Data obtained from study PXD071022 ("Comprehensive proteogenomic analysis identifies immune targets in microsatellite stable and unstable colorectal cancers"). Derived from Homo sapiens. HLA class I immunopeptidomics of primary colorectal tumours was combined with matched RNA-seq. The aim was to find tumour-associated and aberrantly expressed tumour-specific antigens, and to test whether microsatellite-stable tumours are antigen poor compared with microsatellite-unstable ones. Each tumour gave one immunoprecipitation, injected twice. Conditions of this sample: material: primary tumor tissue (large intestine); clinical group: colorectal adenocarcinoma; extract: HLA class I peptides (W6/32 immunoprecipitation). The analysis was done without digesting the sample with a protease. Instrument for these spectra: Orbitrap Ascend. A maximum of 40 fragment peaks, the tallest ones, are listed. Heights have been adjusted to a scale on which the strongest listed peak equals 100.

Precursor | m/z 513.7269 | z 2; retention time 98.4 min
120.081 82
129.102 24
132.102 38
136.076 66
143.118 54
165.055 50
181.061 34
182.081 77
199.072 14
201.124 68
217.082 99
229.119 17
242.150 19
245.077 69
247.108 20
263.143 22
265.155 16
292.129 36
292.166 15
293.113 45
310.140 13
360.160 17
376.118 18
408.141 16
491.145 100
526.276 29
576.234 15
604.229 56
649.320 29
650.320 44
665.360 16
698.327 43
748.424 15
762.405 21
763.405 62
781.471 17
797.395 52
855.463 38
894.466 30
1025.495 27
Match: DEMDILQY
How sure: very high
Chemical formula: C44H67N9O17S
Error: +1.6 ppm
Matched intensity: 40%
Backbone bonds with an ion: 6 of 7
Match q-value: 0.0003
Protein match: HCLS1-binding protein 3 (HS1BP3, Q53T59)
Protein positions: 370-377
Protein's organism: Homo sapiens
Stretches of unproven order: D1-E2
Peak annotations:
- immonium Y, 136.08
- y1, 182.08
- a2, 217.08
- b2, 245.08
- y2-H2O, 292.13
- y2-NH3, 293.11
- y2, 310.14
- internal MDI, 360.16
- b3, 376.12
- b4, 491.15
- a5, 576.23
- b5, 604.23